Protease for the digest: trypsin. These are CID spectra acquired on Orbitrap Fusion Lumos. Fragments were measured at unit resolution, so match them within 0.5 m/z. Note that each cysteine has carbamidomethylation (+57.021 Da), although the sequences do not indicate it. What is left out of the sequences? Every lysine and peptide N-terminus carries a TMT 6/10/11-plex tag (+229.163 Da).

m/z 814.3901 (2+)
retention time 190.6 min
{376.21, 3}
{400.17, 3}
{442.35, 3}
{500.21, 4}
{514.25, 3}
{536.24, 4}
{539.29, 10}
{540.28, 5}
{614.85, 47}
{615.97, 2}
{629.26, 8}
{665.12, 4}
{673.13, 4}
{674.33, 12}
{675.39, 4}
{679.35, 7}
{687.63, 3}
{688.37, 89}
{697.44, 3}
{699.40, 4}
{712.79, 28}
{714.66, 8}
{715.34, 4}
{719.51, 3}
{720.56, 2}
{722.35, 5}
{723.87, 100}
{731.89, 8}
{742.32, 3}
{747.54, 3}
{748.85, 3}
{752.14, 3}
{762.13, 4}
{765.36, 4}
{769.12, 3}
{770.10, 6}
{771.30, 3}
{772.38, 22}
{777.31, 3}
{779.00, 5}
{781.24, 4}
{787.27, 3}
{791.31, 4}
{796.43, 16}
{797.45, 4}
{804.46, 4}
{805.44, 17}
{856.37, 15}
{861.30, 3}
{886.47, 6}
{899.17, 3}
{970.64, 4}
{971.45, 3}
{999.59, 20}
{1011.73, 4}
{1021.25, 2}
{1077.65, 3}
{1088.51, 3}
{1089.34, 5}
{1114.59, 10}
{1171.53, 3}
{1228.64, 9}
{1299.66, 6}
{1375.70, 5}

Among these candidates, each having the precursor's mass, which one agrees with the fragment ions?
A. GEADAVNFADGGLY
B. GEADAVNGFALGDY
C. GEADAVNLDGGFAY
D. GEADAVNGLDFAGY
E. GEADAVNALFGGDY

GEADAVNLDGGFAY, labeled C. Counting the matched b and y ions gives 5 for A, 5 for B, 13 for C, 6 for D and 5 for E.

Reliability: confident
What each peak is:
* 400.17 = y3
* 514.25 = y5
* 629.26 = y6
* 742.32 = y7
* 856.37 = y8
* 772.38 = b6
* 886.47 = b7
* 999.59 = b8
* 1114.59 = b9
* 1171.53 = b10
* 1228.64 = b11
* 1375.70 = b12
* 805.44 = precursor-H2O++